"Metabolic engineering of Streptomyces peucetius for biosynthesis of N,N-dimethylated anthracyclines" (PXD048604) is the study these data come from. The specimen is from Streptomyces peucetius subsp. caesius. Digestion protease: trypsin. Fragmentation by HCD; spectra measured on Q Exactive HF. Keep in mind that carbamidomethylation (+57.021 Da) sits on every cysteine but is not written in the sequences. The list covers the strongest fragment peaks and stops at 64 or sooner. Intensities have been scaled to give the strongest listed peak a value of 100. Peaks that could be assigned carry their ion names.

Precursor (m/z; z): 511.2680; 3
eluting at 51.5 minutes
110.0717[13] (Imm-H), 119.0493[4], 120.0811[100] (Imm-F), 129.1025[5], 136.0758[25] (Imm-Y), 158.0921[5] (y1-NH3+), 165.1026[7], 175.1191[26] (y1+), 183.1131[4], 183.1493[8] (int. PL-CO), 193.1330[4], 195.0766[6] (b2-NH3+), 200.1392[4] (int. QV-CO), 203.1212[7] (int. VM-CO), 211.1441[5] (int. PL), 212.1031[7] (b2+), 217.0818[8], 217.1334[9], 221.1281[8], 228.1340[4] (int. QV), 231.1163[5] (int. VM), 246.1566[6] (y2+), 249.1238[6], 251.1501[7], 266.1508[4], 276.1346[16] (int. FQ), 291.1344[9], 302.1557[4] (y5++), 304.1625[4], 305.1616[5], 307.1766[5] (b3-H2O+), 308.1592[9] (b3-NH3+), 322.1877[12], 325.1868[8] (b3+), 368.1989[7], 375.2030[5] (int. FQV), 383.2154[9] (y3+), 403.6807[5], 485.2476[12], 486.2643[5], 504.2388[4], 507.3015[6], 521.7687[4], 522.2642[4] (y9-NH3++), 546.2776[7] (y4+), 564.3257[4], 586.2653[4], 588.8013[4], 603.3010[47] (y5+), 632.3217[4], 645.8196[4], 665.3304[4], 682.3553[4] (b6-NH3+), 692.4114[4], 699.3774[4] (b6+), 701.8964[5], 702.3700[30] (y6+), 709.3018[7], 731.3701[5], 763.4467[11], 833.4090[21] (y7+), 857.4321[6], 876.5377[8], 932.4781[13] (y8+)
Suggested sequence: NPLFQVMVGYHAR (near certain, 99%)
PTMs: none; Chemical formula: C70H106N20O17S; Theoretical neutral mass: 1530.7766 Da; Mass error: +3.7 ppm; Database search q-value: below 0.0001; Protein's organism: Streptomyces peucetius; Residues the ladder does not order: N1-P2, F4-Q5